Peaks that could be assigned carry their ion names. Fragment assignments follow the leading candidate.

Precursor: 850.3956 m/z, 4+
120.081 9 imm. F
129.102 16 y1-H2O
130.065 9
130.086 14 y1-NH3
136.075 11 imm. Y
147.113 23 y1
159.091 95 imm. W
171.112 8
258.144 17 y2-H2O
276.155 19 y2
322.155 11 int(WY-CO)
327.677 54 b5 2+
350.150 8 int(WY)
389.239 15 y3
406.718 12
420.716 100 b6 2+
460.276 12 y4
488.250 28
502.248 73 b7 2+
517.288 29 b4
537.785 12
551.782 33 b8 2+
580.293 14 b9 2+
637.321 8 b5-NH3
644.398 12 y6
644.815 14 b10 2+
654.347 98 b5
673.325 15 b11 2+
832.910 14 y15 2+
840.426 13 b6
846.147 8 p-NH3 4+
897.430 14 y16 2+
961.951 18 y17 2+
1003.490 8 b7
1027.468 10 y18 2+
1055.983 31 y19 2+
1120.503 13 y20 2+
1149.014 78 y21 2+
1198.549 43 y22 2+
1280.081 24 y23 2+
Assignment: [Carbamyl]-RAFVHWYVGEGMEEGEFSEAREDLAALEK [85%]; else something unlisted [15%]
Mods: carbamylation on the N-terminus
Calculated monoisotopic mass: 3397.5674 Da
Precursor error: -4.1 ppm
Explained intensity: 93%
Observed mass: 3397.553 Da
Order taken from the database: R1-V4, G15-D23, L24-A25

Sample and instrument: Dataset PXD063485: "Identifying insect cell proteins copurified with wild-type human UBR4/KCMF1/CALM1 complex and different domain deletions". The sample analysed here came from Trichoplusia ni. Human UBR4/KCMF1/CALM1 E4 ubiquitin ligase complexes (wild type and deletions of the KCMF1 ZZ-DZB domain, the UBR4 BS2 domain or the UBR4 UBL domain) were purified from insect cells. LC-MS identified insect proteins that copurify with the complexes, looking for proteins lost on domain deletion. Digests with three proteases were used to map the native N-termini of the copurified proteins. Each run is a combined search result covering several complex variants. Experimental condition: strain: High Five cells; material: purified recombinant human UBR4/KCMF1/CALM1 complex with copurified insect proteins; extract: HisTrap affinity and size-exclusion purification. The protein sample was treated with trypsin for digestion. MS2 spectra: HCD, acquired on Orbitrap Exploris 480.